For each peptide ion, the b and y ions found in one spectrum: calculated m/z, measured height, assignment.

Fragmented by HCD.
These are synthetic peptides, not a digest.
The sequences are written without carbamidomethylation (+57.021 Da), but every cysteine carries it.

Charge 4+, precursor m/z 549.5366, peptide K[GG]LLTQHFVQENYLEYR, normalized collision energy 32
{175.119, 200} = y1,
{290.658, 20} = y4++,
{338.182, 490} = y2,
{356.229, 100} = b2,
{372.190, 20} = y5++,
{418.243, 120} = b6++,
{467.225, 999} = y3,
{469.313, 80} = b3,
{491.777, 170} = b7++,
{541.311, 270} = b8++,
{580.309, 719} = y4,
{605.341, 330} = b9++,
{669.862, 220} = b10++,
{674.342, 30} = b15+++,
{726.883, 150} = b11++,
{743.372, 240} = y5,
{808.415, 100} = b12++,
{835.478, 50} = b6,
{857.415, 50} = y6,
{982.547, 80} = b7,
{1081.615, 130} = b8,
{1209.674, 30} = b9

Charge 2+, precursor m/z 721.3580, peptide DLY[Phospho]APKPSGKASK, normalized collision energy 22
{147.113, 50} = y1,
{229.118, 90} = b2,
{234.145, 180} = y2,
{305.182, 210} = y3,
{433.277, 30} = y4,
{472.148, 629} = b3,
{485.788, 60} = y10++,
{490.298, 30} = y5,
{543.185, 709} = b4,
{577.330, 30} = y6,
{604.789, 50} = b11++,
{607.302, 969} = y11++,
{640.238, 50} = b5,
{648.305, 130} = b12++,
{663.844, 969} = y12++,
{674.383, 999} = y7,
{768.333, 280} = b6,
{899.531, 659} = y9,
{970.568, 340} = y10,
{1213.598, 100} = y11

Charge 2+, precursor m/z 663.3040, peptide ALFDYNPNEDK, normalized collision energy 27
{147.113, 30} = y1,
{185.128, 569} = b2,
{262.140, 100} = y2,
{332.197, 80} = b3,
{391.182, 30} = y3,
{440.196, 30} = y7++,
{447.224, 100} = b4,
{505.225, 40} = y4,
{571.243, 260} = y9++,
{602.278, 769} = y5,
{610.287, 30} = b5,
{627.786, 40} = y10++,
{716.321, 390} = y6,
{724.330, 40} = b6,
{879.384, 559} = y7,
{994.411, 739} = y8,
{1141.480, 999} = y9

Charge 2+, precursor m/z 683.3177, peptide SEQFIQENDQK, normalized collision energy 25
{147.113, 80} = y1,
{217.082, 380} = b2,
{275.171, 160} = y2,
{317.146, 30} = y5++,
{345.140, 629} = b3,
{381.175, 40} = y6++,
{390.198, 90} = y3,
{437.717, 40} = y7++,
{492.209, 539} = b4,
{504.241, 220} = y4,
{511.251, 20} = y8++,
{575.280, 310} = y9++,
{605.293, 180} = b5,
{633.284, 430} = y5,
{733.352, 40} = b6,
{761.342, 999} = y6,
{862.394, 40} = b7,
{874.427, 809} = y7,
{1021.495, 849} = y8,
{1091.464, 20} = b9,
{1149.553, 230} = y9,
{1219.523, 20} = b10